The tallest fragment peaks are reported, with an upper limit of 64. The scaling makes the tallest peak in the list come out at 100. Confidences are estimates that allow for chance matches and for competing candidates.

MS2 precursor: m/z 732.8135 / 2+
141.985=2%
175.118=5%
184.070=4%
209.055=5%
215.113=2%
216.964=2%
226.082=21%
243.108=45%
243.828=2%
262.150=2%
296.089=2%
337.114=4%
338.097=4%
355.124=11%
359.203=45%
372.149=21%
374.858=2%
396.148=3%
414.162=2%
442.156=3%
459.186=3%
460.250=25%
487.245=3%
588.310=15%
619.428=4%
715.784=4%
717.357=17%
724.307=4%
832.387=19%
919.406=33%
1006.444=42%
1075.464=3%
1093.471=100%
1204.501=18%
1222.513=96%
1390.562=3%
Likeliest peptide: NQESSSDEQTPSR
Certainty: confident
Alternatives: none found
Monoisotopic mass: 1463.6124 Da
Explained intensity: 92%
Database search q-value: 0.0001
Organism: Homo sapiens
Observed mass: 1463.612 Da
Order not shown by the fragments: N1-Q2
Labelled peaks:
175.118 → y1
262.150 → y2
359.203 → y3
460.250 → y4
588.310 → y5
717.357 → y6
832.387 → y7
919.406 → y8
1006.444 → y9
1093.471 → y10
1222.513 → y11
243.108 → b2
372.149 → b3
459.186 → b4
1075.464 → y10-H2O
1204.501 → y11-H2O
226.082 → b2-NH3
355.124 → b3-NH3
442.156 → b4-NH3
215.113 → a2
724.307 → p-NH3^2+

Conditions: Species of origin: Homo sapiens. Recorded for this sample: strain: HCT116; material: cells; treatment: doxorubicin and biotin; dose: doxorubicin 1 µM; biotin 50 µM; time: 24 h; medium: McCoy's 5A with dialyzed FBS; extract: streptavidin enrichment of biotinylated proteins. Digestion of the proteins employed trypsin. Measurements were performed with Q Exactive as the instrument. Peaks come from MaxQuant's processed lists, in which most multiply charged fragments are given as 1+.